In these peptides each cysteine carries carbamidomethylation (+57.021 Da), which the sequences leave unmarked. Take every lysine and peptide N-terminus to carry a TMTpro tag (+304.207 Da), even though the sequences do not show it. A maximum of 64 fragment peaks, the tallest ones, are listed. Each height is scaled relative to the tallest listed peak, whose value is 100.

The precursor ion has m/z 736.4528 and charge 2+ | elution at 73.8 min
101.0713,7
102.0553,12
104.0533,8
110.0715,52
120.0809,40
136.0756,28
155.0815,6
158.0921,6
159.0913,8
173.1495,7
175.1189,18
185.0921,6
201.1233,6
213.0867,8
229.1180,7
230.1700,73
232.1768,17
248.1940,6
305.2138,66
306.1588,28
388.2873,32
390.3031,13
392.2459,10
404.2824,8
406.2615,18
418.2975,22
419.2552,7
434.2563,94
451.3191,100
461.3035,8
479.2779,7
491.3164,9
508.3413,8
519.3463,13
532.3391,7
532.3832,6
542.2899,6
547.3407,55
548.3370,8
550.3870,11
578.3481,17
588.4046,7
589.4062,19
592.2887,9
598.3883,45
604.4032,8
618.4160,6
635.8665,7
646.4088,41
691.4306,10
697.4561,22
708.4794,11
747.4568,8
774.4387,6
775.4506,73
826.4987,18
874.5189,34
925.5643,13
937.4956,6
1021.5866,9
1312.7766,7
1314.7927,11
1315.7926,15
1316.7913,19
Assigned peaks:
* 451.3191 = y1 +K
* 598.3883 = y2 +F
* 697.4561 = y3 +V
* 826.4987 = y4 +E
* 925.5643 = y5 +V
* 434.2563 = b1 +E
* 547.3407 = b2 +I
* 646.4088 = b3 +V
* 775.4506 = b4 +E
* 874.5189 = b5 +V
* 1021.5866 = b6 +F
* 406.2615 = a1
* 519.3463 = a2
* 618.4160 = a3
* 747.4568 = a4
* 201.1233 = int(VE-CO)
* 229.1180 = int(VE)
* 102.0553 = immonium E
* 120.0809 = immonium F
* 305.2138 = cleaved tag
Peptide: EIVEVFK (high, 99%)
Elemental formula: C57[13C]14H116N10[15N]4O18; Calculated monoisotopic mass: 1470.8943 Da; Precursor mass error: -2.2 ppm; Share of listed intensity explained: 54%; Cleavages seen: 6 of 6

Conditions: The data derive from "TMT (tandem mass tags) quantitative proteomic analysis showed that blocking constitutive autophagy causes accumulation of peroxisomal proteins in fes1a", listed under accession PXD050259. The biological material was derived from Arabidopsis thaliana. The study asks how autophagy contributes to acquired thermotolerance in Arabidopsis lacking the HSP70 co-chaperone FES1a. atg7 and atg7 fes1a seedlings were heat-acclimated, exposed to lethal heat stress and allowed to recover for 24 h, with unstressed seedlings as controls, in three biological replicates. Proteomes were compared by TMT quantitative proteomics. Recorded for this sample: material: seedlings; medium: MS solid medium. The proteins were cleaved with trypsin. Spectra were acquired by HCD fragmentation; the instrument was Q Exactive HF.